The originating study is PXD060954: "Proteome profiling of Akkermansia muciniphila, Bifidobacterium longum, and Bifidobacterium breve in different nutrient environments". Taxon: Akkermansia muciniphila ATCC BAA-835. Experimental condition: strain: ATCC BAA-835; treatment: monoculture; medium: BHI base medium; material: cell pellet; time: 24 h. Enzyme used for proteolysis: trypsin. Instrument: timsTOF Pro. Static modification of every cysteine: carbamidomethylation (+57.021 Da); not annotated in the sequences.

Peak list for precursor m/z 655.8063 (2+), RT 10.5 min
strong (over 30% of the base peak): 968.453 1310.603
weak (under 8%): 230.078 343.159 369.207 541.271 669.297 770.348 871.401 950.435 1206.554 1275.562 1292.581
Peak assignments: 669.297 -> y6, 770.348 -> y7 +T, 871.401 -> y8 +T, 968.453 -> y9 +P, 230.078 -> b2 +DN, 343.159 -> b3 +L, 541.271 -> b5 +PT, 950.435 -> y9-H2O, 1310.603 -> parent
Candidates, best first:
- DNLPTTGNEHGR, probability 90%
Modified residues: none; Precursor error: -2.3 ppm; Matched intensity: 93%; Bond coverage: 5 of 11; Source protein: Fumarate hydratase class I (Amuc_2144, B2UPS4); Location: 254-265; Protein's organism: Akkermansia muciniphila; Measured neutral mass: 1309.598 Da; Termini: one end was not made by the enzyme; Residues the ladder does not order: D1-N2, G7-R12